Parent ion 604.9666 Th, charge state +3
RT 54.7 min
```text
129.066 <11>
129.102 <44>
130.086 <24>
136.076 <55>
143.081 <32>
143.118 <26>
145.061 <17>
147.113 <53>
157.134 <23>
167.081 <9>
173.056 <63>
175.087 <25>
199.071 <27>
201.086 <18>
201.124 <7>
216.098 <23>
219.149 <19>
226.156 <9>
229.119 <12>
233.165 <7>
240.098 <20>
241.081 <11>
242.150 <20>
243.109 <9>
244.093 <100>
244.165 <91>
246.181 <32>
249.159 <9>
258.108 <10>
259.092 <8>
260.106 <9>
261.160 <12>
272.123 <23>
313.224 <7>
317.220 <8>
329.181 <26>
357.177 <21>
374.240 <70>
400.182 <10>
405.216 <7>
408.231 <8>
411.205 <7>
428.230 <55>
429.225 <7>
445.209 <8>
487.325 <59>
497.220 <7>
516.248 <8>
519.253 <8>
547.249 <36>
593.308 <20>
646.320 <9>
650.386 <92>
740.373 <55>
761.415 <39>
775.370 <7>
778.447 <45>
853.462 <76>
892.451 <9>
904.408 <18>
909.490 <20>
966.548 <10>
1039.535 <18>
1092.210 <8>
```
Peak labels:
- 650.386: y(6)
- 244.165: y(5)++
- 374.240: y(4)
- 487.325: y(5)
- 136.076: imm(Y)
- 147.113: y(1)
- 778.447: y(7)
- 129.102: y(1)-H2O
- 761.415: y(7)-NH3
- 547.249: b(5)
- 143.081: b(2)
- 246.181: y(2)
- 130.086: y(1)-NH3
- 272.123: b(3)
- 242.150: int LGA
- 909.490: y(8)
- 240.098: int EQ-H2O
- 201.086: int AE
- 904.408: b(8)
- 229.119: int VE
- 129.066: int GA
- 241.081: int EE-H2O
- 400.182: b(4)
- 258.108: int EQ
- 646.320: b(6)
- 260.106: int MQ
- 892.451: y(8)-NH3
- 259.092: int EE
- 317.220: y(3)
- 519.253: a(5)
- 201.124: int VE-CO
- 775.370: b(7)
- 405.216: int QYL
Proposed peptide: AAEQFVEEMQYLGAVK (high)
Modified residues: none
Chemical formula: C81H125N19O26S
Theoretical neutral mass: 1811.8764 Da
Precursor error: +0.9 ppm
Explained intensity: 56%
Backbone bonds with an ion: 14 of 15
Protein: Flagellar motor switch protein FliG (fliG, O25119)
Position in protein: 294-309
Taxon: Helicobacter pylori
Order not shown by the fragments: none

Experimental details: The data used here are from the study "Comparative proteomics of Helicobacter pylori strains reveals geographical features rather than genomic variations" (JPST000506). The sample: organism: Helicobacter pylori. Protease: trypsin.